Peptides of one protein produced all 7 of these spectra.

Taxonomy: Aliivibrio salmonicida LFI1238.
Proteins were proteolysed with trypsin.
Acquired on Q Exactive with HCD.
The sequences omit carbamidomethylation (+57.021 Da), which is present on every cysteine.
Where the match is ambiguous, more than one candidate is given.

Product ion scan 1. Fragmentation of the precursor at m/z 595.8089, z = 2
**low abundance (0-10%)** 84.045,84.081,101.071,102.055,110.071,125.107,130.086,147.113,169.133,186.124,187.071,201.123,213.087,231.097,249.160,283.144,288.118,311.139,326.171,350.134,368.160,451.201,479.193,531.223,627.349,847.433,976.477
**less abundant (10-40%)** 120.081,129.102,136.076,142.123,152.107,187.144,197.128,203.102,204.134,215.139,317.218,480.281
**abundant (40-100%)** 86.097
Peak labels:
147.113,y1
204.134,y2
317.218,y3
480.281,y4
627.349,y5
847.433,y7
976.477,y8
215.139,b2
129.102,y1-H2O
130.086,y1-NH3
186.124,y2-H2O
197.128,b2-H2O
326.171,b3-H2O
187.144,a2
187.071,int(EG)
203.102,int(TE-CO)
213.087,int(TE-H2O)
231.097,int(TE)
283.144,int(YF-CO)
288.118,int(TEG)
311.139,int(YF)
350.134,int(EGY)
368.160,int(GYF)
531.223,int(GYFY)
84.045,Imm-E-H2O
84.081,Imm-K-NH3
86.097,Imm-L/I
102.055,Imm-E
120.081,Imm-F
136.076,Imm-Y
Call: LTEGYFYLGK
How sure: near certain, 99%

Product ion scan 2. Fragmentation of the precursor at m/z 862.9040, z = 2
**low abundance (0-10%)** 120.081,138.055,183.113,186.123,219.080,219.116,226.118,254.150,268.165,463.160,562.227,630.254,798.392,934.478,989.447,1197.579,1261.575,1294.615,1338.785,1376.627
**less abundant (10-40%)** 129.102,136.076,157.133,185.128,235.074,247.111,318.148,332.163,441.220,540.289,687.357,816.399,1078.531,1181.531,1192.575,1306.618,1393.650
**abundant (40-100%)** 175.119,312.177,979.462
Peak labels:
175.119,y1
312.177,y2
441.220,y3
540.289,y4
687.357,y5
816.399,y6
979.462,y7
1078.531,y8
1192.575,y9
1306.618,y10
1393.650,y11
185.128,b2
332.163,b3
798.392,y6-H2O
1376.627,y11-NH3
268.165,b3-CH4SO
630.254,b6-NH3
157.133,a2
219.080,int(AM[Oxidation])
235.074,int(M[Oxidation]S)
463.160,int(M[Oxidation]SNN)
120.081,Imm-F
136.076,Imm-Y
Call: LAM[Oxidation]SNNVYEFVEHR
How sure: near certain, 99%

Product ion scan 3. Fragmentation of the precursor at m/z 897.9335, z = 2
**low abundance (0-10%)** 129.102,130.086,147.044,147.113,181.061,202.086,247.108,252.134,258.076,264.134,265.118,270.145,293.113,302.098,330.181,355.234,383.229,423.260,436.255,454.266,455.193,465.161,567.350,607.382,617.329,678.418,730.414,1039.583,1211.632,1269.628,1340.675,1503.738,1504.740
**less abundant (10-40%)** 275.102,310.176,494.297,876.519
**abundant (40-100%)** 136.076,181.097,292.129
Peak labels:
147.113,y1
310.176,y2
423.260,y3
494.297,y4
607.382,y5
678.418,y6
876.519,y8
1039.583,y9
1211.632,y11
1340.675,y12
1503.738,y13
292.129,b2
455.193,b3
129.102,y1-H2O
130.086,y1-NH3
275.102,b2-NH3
264.134,a2
252.134,int(PTA-H2O)
265.118,int(YE-CO)
270.145,int(PTA)
293.113,int(YE)
302.098,int(EGD)
383.229,int(PTAI)
454.266,int(PTAIA)
465.161,int(YEGD)
567.350,int(PTAIAL)
136.076,Imm-Y
1504.740,y13 13C
Call: YQYEGDYPTAIALYK
How sure: near certain, 99%

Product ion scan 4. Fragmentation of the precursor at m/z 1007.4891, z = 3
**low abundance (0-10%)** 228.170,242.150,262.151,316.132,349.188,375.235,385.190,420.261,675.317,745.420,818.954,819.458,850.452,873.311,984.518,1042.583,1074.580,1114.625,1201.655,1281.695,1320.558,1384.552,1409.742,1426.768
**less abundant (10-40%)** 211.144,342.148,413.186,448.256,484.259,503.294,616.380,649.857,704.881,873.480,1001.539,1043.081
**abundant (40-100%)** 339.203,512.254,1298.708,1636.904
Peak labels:
262.151,y2
375.235,y3
503.294,y4
616.380,y5
745.420,y6
873.480,y7
1001.539,y8
1114.625,y9
1201.655,y10
1298.708,y11
649.857,y11++
1426.768,y12
1636.904,y14
818.954,y14++
1074.580,y19++
873.311,b7
1384.552,b12
984.518,y8-NH3
1409.742,y12-NH3
704.881,y12-H2O++
1042.583,y19-CH4SO++
1320.558,b12-CH4SO
211.144,int(PL)
242.150,int(LQ)
316.132,int(PM[Oxidation]A)
339.203,int(PLQ)
342.148,int(PPM[Oxidation])
413.186,int(PPM[Oxidation]A)
512.254,int(PPM[Oxidation]AV)
819.458,y14++ 13C
1043.081,y19-CH4SO++ 13C
Call: DSSSWM[Oxidation]YPPM[Oxidation]AVPLQPSIQQEIQLSR
How sure: near certain, 99%

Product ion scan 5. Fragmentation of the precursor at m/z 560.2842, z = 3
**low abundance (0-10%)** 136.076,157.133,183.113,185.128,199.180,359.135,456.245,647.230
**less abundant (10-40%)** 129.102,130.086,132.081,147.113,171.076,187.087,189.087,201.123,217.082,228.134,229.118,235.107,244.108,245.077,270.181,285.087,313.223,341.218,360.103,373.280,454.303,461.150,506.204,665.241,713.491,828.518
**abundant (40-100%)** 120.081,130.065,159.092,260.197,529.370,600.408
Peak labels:
147.113,y1
260.197,y2
373.280,y3
529.370,y5
600.408,y6
713.491,y7
828.518,y8
217.082,b2
461.150,b4
665.241,b6
129.102,y1-H2O
130.086,y1-NH3
647.230,b6-H2O
189.087,a2
157.133,int(LA-CO)
185.128,int(LA)
201.123,int(DL-CO)
228.134,int(AGV)
229.118,int(DL)
244.108,int(GW)
245.077,int(DE)
270.181,int(GVI)
341.218,int(LAGV)
359.135,int(GWD)
360.103,int(DED)
506.204,int(DFGW)
120.081,Imm-F
159.092,Imm-W
Call: TDEDFGWDLAGVILK
How sure: near certain, 99%

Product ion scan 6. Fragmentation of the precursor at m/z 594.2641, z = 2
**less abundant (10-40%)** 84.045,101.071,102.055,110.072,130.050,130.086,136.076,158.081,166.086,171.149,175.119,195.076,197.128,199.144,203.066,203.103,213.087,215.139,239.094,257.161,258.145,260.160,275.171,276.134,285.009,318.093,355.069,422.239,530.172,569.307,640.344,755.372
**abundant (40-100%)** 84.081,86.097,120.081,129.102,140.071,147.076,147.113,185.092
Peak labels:
147.113,y1
275.171,y2
422.239,y3
569.307,y4
640.344,y5
755.372,y6
129.102,y1-H2O
130.086,y1-NH3
257.161,y2-H2O
258.145,y2-NH3
213.087,b2-H2O
530.172,b5-H2O
102.055,a1
203.103,a2
318.093,int(SDD)
84.045,Imm-E-H2O
84.081,Imm-K-NH3
101.071,Imm-Q
120.081,Imm-F
Call: ETSDDAFFQK
How sure: near certain, 99%

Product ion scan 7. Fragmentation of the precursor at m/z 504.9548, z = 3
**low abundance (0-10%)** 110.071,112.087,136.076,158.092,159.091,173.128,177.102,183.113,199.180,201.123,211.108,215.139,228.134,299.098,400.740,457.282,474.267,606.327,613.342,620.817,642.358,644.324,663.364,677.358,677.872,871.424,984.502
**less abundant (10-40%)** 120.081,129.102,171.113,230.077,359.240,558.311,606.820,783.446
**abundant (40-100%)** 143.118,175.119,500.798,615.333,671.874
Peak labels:
175.119,y1
359.240,y3
474.267,y4
400.740,y7++
457.282,y8++
500.798,y9++
558.311,y10++
615.333,y11++
671.874,y12++
171.113,b2
158.092,y1-NH3
613.342,y5-NH3
783.446,y7-NH3
606.327,y11-H2O++
606.820,y11-NH3++
663.364,y12-NH3++
143.118,a2
173.128,int(SL-CO)
183.113,int(SL-H2O)
201.123,int(SL)
228.134,int(IN)
230.077,int(ND)
112.087,Imm-R-NH3
Call: GLINDSLGLRDLAR
How sure: near certain, 99%

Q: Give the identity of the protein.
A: Lipoprotein NlpI (nlpI, B6ENE7).

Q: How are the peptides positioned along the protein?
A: DSSSWMYPPMAVPLQPSIQQEIQLSR (23-48), GLINDSLGLRDLAR (71-84), TDEDFGWDLAGVILK (196-210), ETSDDAFFQK (211-220), LTEGYFYLGK (235-244), YQYEGDYPTAIALYK (246-260), LAMSNNVYEFVEHR (261-274).

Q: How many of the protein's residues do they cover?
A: Of 327 residues, they cover 104 (32%).